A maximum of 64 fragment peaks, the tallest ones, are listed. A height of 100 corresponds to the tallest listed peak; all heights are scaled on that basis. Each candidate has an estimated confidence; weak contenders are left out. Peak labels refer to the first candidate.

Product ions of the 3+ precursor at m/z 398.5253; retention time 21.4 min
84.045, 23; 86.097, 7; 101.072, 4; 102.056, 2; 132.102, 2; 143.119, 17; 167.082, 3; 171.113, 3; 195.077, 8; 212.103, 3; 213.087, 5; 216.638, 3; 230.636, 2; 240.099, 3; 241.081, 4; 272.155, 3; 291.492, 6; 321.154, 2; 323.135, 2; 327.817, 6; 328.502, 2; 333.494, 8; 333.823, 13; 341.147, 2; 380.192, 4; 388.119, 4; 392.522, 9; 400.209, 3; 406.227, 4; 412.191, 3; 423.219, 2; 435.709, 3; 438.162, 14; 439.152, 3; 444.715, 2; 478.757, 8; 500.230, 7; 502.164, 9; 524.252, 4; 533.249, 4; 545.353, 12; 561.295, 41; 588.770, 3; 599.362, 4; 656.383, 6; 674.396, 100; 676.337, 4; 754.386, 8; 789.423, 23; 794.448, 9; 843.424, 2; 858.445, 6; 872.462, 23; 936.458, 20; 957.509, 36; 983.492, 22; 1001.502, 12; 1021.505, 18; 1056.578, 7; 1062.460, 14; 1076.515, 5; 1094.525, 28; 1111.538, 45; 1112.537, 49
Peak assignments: 132.102 = y1, 545.353 = y4, 674.396 = y5, 789.423 = y6, 936.458 = y7, 533.249 = y8^2+, 1062.460 = b8, 656.383 = y5-H2O, 872.462 = y7-CH4SO, 1001.502 = y8-CH4SO, 524.252 = y8-H2O^2+, 240.099 = b2-H2O, 241.081 = b2-NH3, 341.147 = b3-CH4SO, 388.119 = b3-NH3, 502.164 = b4-H2O, 101.072 = a1, 392.522 = p-H2O^3+, 84.045 = imm. E-H2O, 86.097 = imm. L/I, 102.056 = imm. E
Putative IDs:
  QEM[Oxidation]DERRTI (99%)
PTMs: oxidation on M3
Formula: C46H80N16O19S
Share of listed intensity explained: 40%
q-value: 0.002

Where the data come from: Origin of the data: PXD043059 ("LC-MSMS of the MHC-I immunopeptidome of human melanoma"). Sample from Homo sapiens. Sample details: extract: MHC class I immunoprecipitated peptides. No digest: the peptides were measured without adding a protease. Analysis was carried out on orbitrap.